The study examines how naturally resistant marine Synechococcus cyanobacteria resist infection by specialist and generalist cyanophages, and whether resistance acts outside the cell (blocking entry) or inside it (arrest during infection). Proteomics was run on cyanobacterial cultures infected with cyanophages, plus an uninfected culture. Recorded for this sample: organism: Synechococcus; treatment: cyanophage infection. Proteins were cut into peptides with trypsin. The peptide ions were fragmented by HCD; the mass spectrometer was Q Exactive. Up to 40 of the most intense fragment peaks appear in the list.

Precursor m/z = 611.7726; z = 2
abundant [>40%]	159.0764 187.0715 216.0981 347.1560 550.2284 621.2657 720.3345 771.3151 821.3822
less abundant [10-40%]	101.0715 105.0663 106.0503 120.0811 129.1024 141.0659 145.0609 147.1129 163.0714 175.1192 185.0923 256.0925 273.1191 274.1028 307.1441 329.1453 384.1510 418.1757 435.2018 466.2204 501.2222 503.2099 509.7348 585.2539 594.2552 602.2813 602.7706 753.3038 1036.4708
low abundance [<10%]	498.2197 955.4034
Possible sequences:
1. GESQTVADQC(+57.02)K (firm)
Mass error: +0.9 ppm
Stretches of unproven order: G1-E2
Ions assigned: {"y1": 147.1129, "y2": 307.1441, "y3": 435.2018, "y4": 550.2284, "y5": 621.2657, "y6": 720.3345, "y7": 821.3822, "y9": 1036.4708, "b2": 187.0715, "b3": 274.1028, "b5": 503.2099, "b6": 602.2813, "y1-H2O": 129.1024, "y3-NH3": 418.1757, "y8-H2O++": 466.2204, "y9-H2O++": 509.7348, "b3-H2O": 256.0925, "b4-H2O": 384.1510, "b6-NH3": 585.2539, "b8-NH3": 771.3151, "a2": 159.0764, "parent-H2O++": 602.7706, "internal SQ": 216.0981, "imm Q": 101.0715}